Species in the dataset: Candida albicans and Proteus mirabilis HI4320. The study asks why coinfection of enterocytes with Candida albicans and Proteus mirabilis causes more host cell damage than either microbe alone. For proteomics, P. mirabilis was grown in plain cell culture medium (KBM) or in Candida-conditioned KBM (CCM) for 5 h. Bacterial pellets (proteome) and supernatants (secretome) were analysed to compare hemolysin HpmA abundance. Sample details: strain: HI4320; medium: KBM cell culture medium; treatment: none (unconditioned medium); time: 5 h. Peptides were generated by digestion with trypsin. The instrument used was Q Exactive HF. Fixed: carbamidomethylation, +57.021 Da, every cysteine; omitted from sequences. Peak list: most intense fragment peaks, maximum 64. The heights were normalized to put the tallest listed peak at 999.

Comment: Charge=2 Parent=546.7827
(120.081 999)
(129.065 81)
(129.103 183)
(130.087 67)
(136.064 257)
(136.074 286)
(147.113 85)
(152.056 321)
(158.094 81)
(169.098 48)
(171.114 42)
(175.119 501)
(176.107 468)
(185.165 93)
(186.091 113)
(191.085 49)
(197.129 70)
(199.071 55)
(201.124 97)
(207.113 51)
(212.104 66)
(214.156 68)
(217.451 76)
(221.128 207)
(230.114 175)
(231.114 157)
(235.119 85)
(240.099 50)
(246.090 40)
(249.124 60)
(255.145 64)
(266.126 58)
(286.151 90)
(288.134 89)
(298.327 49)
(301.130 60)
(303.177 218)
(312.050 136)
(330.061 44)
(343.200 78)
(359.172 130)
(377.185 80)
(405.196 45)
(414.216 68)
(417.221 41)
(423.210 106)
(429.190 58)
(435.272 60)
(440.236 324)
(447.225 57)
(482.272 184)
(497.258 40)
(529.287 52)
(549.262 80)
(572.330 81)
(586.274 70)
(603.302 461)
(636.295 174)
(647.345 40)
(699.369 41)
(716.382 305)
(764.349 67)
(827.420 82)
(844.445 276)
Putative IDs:
* FTQLYHQR | 99%
Calculated mass: 1091.5512 Da
Intensity explained: 60%
Backbone bonds with an ion: 6 of 7
Species: Proteus mirabilis
Observed mass: 1091.551 Da
Interpreted peaks:
  120.081 immonium F
  136.074 immonium Y
  158.094 y1-NH3
  175.119 y1
  212.104 int. TQ-H2O
  221.128 a2
  230.114 int. TQ
  231.114 b2-H2O
  249.124 b2
  266.126 int. HQ
  286.151 y2-NH3
  301.130 int. YH
  303.177 y2
  343.200 int. TQL
  359.172 b3-H2O
  377.185 b3
  414.216 y6-NH3^2
  423.210 y3-NH3
  429.190 int. YHQ
  440.236 y3
  586.274 y4-NH3
  603.302 y4
  636.295 b5-NH3
  699.369 y5-NH3
  716.382 y5
  827.420 y6-NH3
  844.445 y6